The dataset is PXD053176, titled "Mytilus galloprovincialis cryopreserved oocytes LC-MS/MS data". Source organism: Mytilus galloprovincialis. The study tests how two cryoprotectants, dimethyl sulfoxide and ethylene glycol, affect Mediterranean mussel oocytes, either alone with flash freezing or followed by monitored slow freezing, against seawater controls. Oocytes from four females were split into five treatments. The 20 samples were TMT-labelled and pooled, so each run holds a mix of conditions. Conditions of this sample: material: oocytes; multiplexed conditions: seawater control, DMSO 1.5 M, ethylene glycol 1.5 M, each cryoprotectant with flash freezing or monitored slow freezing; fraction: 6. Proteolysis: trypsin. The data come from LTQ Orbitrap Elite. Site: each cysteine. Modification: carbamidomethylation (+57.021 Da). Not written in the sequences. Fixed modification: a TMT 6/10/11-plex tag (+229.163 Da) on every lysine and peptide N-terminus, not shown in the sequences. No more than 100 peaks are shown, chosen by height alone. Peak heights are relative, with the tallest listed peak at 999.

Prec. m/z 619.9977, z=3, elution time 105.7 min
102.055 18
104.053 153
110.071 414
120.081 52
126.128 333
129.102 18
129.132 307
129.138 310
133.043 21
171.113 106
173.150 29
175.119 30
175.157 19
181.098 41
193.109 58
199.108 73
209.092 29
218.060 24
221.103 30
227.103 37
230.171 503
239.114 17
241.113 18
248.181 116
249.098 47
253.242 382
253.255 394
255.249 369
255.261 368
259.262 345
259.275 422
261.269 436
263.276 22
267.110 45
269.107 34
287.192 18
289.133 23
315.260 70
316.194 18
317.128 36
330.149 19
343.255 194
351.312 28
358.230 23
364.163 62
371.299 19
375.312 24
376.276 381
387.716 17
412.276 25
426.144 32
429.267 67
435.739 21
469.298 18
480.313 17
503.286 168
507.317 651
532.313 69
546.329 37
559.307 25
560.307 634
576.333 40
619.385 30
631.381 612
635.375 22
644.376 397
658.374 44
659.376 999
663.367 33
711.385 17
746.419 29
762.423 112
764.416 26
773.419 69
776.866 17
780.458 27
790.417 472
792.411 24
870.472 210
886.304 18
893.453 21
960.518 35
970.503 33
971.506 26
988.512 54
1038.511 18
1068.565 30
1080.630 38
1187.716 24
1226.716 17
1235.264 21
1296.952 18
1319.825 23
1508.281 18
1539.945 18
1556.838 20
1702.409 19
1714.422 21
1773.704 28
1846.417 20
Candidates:
- LCGVMPTPEHMK	99%
Elemental formula: C75[13C]8H138N18[15N]2O21S3
Monoisotopic mass: 1856.9717 Da
Precursor error: -0.2 ppm
Backbone bonds with an ion: 10 of 11
Measured neutral mass: 1856.971 Da
Explained peaks:
immonium E: 102.055
immonium M: 104.053
immonium H: 110.071
reporter ion: 126.128
reporter ion: 129.132
reporter ion: 129.138
immonium C(cam): 133.043
int. PT-CO: 171.113
int. PT-H2O: 181.098
int. PT: 199.108
int. PE-H2O: 209.092
int. CG: 218.060
int. PE: 227.103
intact tag: 230.171
int. EH-CO: 239.114
int. HM-CO: 241.113
int. EH-H2O: 249.098
int. EH: 267.110
int. HM: 269.107
a1: 315.260
int. CGV: 317.128
int. MPT: 330.149
b1: 343.255
int. PEH: 364.163
y1: 376.276
y5^2: 435.739
b2: 503.286
y2: 507.317
a3: 532.313
b3: 560.307
a4: 631.381
y3: 644.376
b4: 659.376
a5: 762.423
y4: 773.419
b5: 790.417
y5: 870.472
a7: 960.518
b7-H2O: 970.503
b7-H2O isotope: 971.506
b7: 988.512
y7: 1068.565